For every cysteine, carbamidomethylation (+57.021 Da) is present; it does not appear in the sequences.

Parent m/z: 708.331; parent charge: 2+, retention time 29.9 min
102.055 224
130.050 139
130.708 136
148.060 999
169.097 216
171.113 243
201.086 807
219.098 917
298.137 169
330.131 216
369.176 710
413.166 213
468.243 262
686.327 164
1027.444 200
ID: AEETVEAPAEAVAE
Posterior probability: 90%
Chemical formula: C59H94N14O26
Calculated mass: 1414.6464 Da
Explained intensity: 98%
Bonds covered: 6 of 13
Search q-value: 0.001
Protein's organism: Caulobacter vibrioides
Cleavage: one end was not made by the enzyme
Order not fixed by the main ion series: A1-E2, T4-A7, P8-E10, A11-V12
Peak labels:
  148.060 y1
  219.098 y2
  686.327 y7
  201.086 b2
  330.131 b3
  1027.444 b10
  130.050 y1-H2O
  413.166 b4-H2O
  169.097 internal AP
  171.113 internal AV
  298.137 internal EAP
  369.176 internal EAPA
  468.243 internal PAEAV
  102.055 immonium E

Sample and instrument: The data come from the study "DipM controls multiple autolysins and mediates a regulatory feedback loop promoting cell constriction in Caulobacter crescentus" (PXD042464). Organism(s): Caulobacter vibrioides. Sample details: strain: NA1000 derivative; material: cells; extract: anti-FLAG co-immunoprecipitation after formaldehyde crosslinking. Proteins were proteolysed with trypsin. Instrument: Q Exactive Plus, HCD.